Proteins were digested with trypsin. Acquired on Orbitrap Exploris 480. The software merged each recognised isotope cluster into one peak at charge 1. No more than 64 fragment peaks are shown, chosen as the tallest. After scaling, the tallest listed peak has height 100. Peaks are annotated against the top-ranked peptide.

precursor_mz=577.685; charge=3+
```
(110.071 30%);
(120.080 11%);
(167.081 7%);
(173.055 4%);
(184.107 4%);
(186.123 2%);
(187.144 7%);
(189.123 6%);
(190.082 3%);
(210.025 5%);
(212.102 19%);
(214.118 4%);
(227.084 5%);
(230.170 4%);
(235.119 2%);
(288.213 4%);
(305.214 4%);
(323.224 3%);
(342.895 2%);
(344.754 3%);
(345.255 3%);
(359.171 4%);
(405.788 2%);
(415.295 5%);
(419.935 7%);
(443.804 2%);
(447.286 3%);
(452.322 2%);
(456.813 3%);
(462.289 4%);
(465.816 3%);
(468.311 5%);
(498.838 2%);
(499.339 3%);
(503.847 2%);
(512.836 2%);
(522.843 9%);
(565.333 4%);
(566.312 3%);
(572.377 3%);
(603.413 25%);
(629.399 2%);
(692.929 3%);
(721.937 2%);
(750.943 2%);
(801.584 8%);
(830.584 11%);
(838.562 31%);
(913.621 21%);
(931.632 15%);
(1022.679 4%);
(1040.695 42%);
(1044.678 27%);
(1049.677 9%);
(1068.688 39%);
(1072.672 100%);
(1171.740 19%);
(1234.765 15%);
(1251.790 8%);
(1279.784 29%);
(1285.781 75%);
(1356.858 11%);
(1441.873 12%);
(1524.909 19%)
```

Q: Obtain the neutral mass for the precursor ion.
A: Neutral mass: 1730.033 Da; formula: (m/z − 1.00728) × 3.

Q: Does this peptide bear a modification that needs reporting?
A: Modified: yes (a TMTpro tag on the N-terminus and a TMTpro tag on K2).

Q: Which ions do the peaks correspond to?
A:
  189.12 y2
  838.56 b2
  468.31 b3++
  1072.67 b4
  1171.74 b5
  1285.78 b6
  692.93 b7++
  1441.87 b8
  1524.91 b9-H2O
  1044.68 a4
  186.12 int. VN-CO
  214.12 int. VN
  235.12 int. PH
  110.07 immonium H
  305.21 intact tag

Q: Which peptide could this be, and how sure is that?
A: (tmtpro)-TK(tmtpro)PHVNVGTIG, probability 0.99

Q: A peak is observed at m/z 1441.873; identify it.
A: The peak at m/z 1441.873 is assigned to b8, which represents the first 8 residues (TKPHVNVG), charge 1+.

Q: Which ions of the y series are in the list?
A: y2.